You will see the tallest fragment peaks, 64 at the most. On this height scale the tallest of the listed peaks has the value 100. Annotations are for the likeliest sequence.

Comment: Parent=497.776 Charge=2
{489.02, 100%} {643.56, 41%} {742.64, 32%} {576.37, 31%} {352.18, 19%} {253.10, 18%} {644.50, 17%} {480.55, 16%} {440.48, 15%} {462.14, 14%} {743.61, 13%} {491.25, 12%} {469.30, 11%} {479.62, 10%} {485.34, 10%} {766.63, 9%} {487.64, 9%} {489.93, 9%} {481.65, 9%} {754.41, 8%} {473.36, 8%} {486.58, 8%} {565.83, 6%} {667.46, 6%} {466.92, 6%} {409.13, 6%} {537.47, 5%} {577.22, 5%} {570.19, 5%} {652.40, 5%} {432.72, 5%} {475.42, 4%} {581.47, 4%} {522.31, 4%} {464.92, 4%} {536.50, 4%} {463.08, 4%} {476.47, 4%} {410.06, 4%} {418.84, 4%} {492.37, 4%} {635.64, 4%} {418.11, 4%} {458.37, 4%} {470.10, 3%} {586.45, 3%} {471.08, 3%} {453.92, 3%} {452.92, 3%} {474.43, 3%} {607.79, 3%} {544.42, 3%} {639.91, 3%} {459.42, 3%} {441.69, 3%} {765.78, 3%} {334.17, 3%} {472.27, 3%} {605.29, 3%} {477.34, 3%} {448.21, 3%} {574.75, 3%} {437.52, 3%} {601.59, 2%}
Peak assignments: 473.36 [y4] | 586.45 [y5 +L] | 643.56 [y6 +G] | 742.64 [y7 +V] | 440.48 [y8++ +H] | 253.10 [b2 +DH] | 352.18 [b3 +V] | 409.13 [b4 +G] | 522.31 [b5 +L] | 334.17 [b3-H2O] | 489.02 [p-H2O++] | 474.43 [y4 M+1] | 644.50 [y6 M+1] | 743.61 [y7 M+1]
Matches:
1. DHVGLLQGR: 99%
Modified residues: none
Elemental formula: C42H71N15O13
Bonds covered: 5 of 8
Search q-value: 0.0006
Order taken from the database: L6-R9

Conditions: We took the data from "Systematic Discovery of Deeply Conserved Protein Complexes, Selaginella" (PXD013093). The sample under study is from Selaginella moellendorffii. Sample details: run type: fraction series; material: green tissue; extract: native protein extract, size exclusion chromatography; fraction: SEC fraction 04. enzyme=trypsin. Data were collected on Orbitrap Fusion Lumos. Low-resolution MS/MS; allow 0.5 m/z on fragment masses.